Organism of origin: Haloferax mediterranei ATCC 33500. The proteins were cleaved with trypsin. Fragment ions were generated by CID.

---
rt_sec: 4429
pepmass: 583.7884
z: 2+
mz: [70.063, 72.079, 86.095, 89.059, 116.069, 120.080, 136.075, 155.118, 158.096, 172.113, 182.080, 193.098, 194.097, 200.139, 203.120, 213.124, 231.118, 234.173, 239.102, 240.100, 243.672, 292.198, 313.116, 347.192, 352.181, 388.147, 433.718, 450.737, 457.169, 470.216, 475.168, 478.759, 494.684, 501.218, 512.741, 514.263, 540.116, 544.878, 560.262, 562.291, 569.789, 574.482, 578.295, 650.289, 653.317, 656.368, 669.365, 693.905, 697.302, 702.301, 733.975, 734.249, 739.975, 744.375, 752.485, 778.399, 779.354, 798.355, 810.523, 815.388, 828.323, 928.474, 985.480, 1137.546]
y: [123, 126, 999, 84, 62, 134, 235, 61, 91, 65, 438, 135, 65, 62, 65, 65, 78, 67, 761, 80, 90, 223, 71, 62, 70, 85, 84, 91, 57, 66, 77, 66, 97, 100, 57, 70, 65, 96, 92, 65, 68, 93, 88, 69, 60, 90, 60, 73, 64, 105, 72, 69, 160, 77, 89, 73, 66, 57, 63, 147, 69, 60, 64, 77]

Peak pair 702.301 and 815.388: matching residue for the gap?
The peaks are 113.087 apart, matching leucine or isoleucine (L/I) with residue mass 113.084.

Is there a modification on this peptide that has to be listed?
No modifications to list.

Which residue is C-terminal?
That is tyrosine (Y).

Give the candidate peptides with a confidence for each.
SGQDSINLLGY - near certain

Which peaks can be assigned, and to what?
86.095 -> imm. L/I | 136.075 -> imm. Y | 182.080 -> y1 | 239.102 -> y2 | 352.181 -> y3 | 388.147 -> b4 | 457.169 -> b5-H2O | 562.291 -> y5-NH3 | 702.301 -> b7 | 798.355 -> b8-NH3 | 815.388 -> b8 | 928.474 -> b9 | 985.480 -> b10